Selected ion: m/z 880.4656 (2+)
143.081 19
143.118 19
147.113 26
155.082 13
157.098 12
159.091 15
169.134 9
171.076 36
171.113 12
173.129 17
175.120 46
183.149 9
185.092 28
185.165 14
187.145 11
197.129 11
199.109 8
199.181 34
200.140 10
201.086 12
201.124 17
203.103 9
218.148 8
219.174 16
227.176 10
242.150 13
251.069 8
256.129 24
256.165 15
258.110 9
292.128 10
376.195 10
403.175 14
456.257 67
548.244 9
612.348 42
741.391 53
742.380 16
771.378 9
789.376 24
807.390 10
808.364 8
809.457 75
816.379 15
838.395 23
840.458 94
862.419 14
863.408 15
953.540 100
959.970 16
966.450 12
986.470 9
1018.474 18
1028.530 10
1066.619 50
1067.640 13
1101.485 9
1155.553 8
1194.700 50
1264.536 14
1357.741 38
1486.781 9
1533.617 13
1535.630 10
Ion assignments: nothing assigned
Top candidate: no reliable match

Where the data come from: The material is from Homo sapiens. The sample: material: laser-microdissected glomeruli (FFPE kidney biopsy); clinical group: C3 glomerulonephritis. The protease used was trypsin.